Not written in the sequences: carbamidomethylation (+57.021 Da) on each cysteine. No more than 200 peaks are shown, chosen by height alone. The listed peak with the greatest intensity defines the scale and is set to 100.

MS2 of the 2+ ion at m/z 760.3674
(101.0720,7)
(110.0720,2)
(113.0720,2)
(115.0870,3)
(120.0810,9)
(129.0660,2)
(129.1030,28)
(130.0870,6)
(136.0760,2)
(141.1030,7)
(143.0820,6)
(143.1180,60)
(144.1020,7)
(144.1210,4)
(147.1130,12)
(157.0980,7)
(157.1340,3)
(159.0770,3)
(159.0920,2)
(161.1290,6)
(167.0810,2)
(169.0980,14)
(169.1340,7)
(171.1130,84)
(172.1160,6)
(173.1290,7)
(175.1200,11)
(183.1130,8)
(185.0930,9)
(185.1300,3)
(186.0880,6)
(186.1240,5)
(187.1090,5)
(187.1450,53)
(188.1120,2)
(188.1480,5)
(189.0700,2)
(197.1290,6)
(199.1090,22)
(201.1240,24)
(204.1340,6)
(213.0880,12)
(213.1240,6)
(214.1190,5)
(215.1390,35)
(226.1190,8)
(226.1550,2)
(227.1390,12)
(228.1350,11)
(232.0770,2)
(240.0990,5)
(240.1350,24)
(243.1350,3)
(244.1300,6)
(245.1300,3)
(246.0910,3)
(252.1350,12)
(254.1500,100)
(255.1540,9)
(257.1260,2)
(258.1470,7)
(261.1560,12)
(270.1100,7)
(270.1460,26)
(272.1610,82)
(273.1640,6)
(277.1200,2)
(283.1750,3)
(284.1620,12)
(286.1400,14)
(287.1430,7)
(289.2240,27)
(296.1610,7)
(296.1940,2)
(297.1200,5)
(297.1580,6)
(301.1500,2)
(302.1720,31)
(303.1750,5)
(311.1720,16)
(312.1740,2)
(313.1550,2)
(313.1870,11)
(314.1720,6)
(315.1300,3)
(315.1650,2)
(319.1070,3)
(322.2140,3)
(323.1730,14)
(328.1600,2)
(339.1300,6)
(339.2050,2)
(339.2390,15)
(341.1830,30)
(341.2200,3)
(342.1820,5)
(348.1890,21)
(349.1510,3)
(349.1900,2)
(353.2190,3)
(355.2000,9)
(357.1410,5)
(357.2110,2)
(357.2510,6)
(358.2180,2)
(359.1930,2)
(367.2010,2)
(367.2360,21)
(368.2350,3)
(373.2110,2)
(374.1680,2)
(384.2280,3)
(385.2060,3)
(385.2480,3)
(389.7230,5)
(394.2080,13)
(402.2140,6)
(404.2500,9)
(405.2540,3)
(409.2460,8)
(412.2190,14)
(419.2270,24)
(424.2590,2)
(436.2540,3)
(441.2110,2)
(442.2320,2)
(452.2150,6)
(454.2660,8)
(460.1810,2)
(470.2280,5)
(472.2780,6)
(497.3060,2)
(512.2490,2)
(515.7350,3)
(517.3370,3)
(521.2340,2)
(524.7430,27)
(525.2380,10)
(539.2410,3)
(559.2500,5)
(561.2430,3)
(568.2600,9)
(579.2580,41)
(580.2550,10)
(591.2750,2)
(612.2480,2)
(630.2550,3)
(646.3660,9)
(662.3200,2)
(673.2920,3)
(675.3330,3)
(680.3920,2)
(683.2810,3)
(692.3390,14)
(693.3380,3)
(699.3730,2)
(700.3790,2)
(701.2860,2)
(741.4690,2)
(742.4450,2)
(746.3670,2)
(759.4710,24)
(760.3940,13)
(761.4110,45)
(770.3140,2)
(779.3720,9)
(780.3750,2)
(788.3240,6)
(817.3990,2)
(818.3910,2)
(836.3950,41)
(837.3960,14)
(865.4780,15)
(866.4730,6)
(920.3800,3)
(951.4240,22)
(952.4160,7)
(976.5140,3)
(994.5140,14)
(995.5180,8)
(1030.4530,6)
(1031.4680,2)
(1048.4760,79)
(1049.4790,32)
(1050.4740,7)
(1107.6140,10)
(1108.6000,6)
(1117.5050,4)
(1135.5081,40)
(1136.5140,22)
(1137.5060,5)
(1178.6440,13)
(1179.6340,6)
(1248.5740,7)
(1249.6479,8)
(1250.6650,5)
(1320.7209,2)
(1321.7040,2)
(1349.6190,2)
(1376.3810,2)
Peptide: AVTISPDGSLCASGGK, probability 0.99
Mods: only the fixed ones | Precursor mass error: -9.6 ppm | Cleavages seen: 14 of 15 | From protein: Small ribosomal subunit protein RACK1 (cpc-2, Q01369) | Protein positions: 197-212 | Taxon: Neurospora crassa | Observed mass: 1518.720 Da | Stretches of unproven order: A1-V2
Interpreted peaks: y1-H2O+ at 129.1030; y1-NH3+ at 130.0870; a2+ at 143.1180; a2+ M+1 at 144.1210; y1+ at 147.1130; int SP-CO at 157.0980; int AS at 159.0770; int SP-H2O at 167.0810; b2+ at 171.1130; b2+ M+1 at 172.1160; int VT-CO at 173.1290; int VT-H2O at 183.1130; int SP at 185.0930; y2-H2O+ at 186.1240; y2-NH3+ at 187.1090; int TI-CO at 187.1450; y2-NH3+ M+1 at 188.1120; int TI-CO M+1 at 188.1480; int TI-H2O at 197.1290; int VT at 201.1240; y2+ at 204.1340; int PD at 213.0880; int TI at 215.1390; int CA at 232.0770; int GSL-H2O at 240.1350; y3-NH3+ at 244.1300; b3-H2O+ at 254.1500; b3-H2O+ M+1 at 255.1540; int GSL at 258.1470; y3+ at 261.1560; int PDG at 270.1100; b3+ at 272.1610; b3+ M+1 at 273.1640; int TIS-H2O at 284.1620; int TIS at 302.1720; int TIS M+1 at 303.1750; int CAS at 319.1070; y4+ at 348.1890; y4+ M+1 at 349.1900; int SPDG at 357.1410; a4+ at 357.2510; b4-H2O+ at 367.2360; b4+ at 385.2480; y5+ at 419.2270; b5-H2O+ at 454.2660; int PDGSL at 470.2280; b5+ at 472.2780; y11-H2O++ at 515.7350; y11++ at 524.7430; y12-H2O++ at 559.2500; y6-H2O+ at 561.2430; y12++ at 568.2600; y6+ at 579.2580; int PDGSLC at 630.2550; y7+ at 692.3390; y7+ M+1 at 693.3380; y8+ at 779.3720; y8+ M+1 at 780.3750; y9-H2O+ at 818.3910; y9+ at 836.3950; y9+ M+1 at 837.3960; y10+ at 951.4240; y11+ at 1048.4760; y11+ M+1 at 1049.4790; y11+ M+2 at 1050.4740; y12-H2O+ at 1117.5050; y12+ at 1135.5081; y12+ M+1 at 1136.5140

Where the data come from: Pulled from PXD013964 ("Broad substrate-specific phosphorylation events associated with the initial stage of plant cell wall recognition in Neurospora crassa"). Organism of origin: Neurospora crassa. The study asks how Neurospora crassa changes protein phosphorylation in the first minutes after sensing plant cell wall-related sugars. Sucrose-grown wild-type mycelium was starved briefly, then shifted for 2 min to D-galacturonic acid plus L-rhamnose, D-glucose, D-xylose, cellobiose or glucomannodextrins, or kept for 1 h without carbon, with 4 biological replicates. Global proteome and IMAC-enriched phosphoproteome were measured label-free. Sample conditions: strain: FGSC 2489; genotype: wild type; medium: Vogel's salts, pre-grown on 2% sucrose; treatment: cellobiose; dose: 0.5%; time: 2 minute. The digestion used trypsin. For these measurements the instrument was Q Exactive.